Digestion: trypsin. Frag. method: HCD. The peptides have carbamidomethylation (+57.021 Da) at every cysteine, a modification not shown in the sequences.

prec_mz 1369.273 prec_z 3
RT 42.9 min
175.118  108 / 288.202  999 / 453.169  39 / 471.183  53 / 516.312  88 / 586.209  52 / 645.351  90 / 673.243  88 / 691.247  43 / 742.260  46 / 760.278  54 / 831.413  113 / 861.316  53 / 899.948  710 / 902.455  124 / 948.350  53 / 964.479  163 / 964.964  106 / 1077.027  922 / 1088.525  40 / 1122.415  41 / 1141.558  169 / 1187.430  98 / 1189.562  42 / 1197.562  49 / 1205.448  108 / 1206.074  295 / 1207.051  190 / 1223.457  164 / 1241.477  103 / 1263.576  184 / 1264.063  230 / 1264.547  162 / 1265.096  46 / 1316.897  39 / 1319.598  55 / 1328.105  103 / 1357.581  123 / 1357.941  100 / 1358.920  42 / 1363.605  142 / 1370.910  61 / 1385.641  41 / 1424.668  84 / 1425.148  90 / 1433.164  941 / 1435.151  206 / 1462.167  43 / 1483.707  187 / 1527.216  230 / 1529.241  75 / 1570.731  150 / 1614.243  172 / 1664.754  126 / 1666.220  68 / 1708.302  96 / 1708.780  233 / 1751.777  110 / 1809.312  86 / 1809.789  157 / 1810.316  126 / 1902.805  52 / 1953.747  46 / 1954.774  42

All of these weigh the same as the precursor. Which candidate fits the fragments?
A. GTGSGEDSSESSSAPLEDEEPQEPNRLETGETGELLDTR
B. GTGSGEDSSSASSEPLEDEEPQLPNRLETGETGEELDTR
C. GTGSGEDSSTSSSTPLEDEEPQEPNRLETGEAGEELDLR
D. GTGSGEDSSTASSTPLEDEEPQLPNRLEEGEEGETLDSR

Candidate C.

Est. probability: 0.99
Identified fragments:
175.118 → y1
288.202 → y2
516.312 → y4
645.351 → y5
831.413 → y7
902.455 → y8
1088.525 → y10
1189.562 → y11
899.948 → y16^2
964.479 → y17^2
1077.027 → y19^2
1141.558 → y20^2
1206.074 → y21^2
1263.576 → y22^2
1328.105 → y23^2
1433.164 → y25^2
1483.707 → y26^2
1527.216 → y27^2
1570.731 → y28^2
1614.243 → y29^2
1664.754 → y30^2
1708.302 → y31^2
1751.777 → y32^2
1809.312 → y33^2
691.247 → b8
1241.477 → b14
1953.747 → b20
1197.562 → y21-NH3^2
1319.598 → y23-NH3^2
1424.668 → y25-NH3^2
471.183 → b6-H2O
586.209 → b7-H2O
673.243 → b8-H2O
760.278 → b9-H2O
861.316 → b10-H2O
948.350 → b11-H2O
1122.415 → b13-H2O
1223.457 → b14-H2O
1363.605 → precursor-NH3^3